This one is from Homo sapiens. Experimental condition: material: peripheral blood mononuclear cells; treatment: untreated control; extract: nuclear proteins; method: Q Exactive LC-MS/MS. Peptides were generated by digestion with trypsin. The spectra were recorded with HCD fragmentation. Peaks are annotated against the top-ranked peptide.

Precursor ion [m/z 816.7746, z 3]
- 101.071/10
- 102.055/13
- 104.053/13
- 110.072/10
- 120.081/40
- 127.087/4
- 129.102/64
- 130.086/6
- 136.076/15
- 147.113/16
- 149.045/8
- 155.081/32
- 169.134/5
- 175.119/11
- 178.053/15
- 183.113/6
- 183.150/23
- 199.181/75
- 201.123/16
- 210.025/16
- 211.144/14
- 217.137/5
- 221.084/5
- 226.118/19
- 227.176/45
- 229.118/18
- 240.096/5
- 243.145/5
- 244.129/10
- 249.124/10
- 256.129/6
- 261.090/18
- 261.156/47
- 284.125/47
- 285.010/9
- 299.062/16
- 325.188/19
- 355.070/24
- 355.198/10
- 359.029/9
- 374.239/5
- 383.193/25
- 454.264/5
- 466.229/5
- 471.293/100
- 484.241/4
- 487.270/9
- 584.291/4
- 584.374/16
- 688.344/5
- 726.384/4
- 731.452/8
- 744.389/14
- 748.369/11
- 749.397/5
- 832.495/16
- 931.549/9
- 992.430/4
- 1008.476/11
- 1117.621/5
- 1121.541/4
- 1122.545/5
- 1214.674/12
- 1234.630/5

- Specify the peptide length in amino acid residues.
  Length: 21 residues.

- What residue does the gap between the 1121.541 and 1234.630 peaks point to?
  With a residue mass of 113.084, leucine or isoleucine (L/I) matches the gap of 113.089.

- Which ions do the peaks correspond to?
  147.113 → y1 +K
261.156 → y2 +N
374.239 → y3 +L
471.293 → y4 +P
584.374 → y5 +L
731.452 → y6 +F
832.495 → y7 +T
931.549 → y8 +V
1117.621 → y10 +GE
1214.674 → y11 +P
227.176 → b2 +IL
748.369 → b6
1121.541 → b9 +KMN
1234.630 → b10 +L
129.102 → y1-18
130.086 → y1-17
243.145 → y2-18
244.129 → y2-17
454.264 → y4-17
199.181 → a2
127.087 → internal-PG-28
155.081 → internal-PG
183.113 → internal-VT-18
183.150 → internal-LP-28
201.123 → internal-VT
211.144 → internal-LP
229.118 → internal-EV
249.124 → internal-TF
261.090 → internal-ME
284.125 → internal-PGE
325.188 → internal-NLP
383.193 → internal-PGEV
484.241 → internal-PGEVT
487.270 → internal-KMNL
102.055 → E immonium
104.053 → M immonium
120.081 → F immonium
1122.545 → b9+i

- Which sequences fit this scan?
  ILMEFNKMNLPGEVTFLPLNK, 99%